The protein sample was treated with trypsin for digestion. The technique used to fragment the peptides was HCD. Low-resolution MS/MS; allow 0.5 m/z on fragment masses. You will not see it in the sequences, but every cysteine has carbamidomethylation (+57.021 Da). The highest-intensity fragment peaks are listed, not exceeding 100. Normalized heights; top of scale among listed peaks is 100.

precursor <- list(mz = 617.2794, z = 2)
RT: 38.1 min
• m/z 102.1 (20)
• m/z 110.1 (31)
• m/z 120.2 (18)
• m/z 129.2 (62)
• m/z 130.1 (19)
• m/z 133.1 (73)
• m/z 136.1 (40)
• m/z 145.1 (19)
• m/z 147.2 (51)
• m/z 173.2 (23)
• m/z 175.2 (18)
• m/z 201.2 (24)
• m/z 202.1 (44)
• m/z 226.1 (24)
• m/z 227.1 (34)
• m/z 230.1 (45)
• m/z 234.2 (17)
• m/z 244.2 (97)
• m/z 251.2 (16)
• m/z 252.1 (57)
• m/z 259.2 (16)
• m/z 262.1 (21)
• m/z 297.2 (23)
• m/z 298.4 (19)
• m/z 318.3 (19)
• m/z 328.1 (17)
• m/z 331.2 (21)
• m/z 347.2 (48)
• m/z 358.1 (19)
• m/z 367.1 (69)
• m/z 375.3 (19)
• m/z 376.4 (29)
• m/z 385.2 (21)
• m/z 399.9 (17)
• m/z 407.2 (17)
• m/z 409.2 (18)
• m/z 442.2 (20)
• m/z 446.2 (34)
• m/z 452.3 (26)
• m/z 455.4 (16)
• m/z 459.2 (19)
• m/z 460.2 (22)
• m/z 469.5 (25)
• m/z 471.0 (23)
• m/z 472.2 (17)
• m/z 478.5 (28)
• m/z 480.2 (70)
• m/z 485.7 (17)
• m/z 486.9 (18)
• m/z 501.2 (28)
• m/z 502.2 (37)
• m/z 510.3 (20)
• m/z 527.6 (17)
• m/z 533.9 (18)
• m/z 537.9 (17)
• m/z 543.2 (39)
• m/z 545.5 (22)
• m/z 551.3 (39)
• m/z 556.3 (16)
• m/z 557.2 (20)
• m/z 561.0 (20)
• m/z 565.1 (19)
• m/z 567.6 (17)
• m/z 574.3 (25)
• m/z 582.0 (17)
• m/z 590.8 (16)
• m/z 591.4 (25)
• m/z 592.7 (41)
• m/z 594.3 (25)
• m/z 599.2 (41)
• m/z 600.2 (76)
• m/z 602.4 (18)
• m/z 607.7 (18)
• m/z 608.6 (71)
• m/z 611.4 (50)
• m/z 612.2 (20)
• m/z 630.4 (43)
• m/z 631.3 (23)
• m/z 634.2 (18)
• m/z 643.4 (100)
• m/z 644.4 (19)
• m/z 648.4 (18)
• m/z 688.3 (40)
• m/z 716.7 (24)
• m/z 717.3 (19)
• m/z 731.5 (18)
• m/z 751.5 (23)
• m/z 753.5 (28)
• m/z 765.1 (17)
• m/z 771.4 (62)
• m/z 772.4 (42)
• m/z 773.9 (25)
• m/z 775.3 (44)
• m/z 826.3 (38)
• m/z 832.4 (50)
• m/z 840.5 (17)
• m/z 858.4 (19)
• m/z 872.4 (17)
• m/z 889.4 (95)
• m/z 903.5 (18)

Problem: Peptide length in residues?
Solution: Its length is 10 residues.

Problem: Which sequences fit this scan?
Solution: TQHLYQSNEN
Est. probability: 99%

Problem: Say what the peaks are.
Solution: 133.1: y1, 262.1: y2, 230.1: b2, 367.1: b3, 480.2: b4, 643.4: b5, 771.4: b6, 858.4: b7, 358.1: y3-H2O, 202.1: a2, 452.3: a4, 608.6: prec-H2O(2+), 110.1: imm(H), 136.1: imm(Y), 644.4: b5 iso1

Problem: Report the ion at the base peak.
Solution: The peak at m/z 643.4 comes from b5, that is, the first 5 residues (TQHLY), charge 1+.

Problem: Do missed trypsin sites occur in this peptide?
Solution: Missed cleavages: none.

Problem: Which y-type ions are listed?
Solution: y1 and y2.

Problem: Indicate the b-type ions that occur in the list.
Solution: b2, b3, b4, b5, b6 and b7.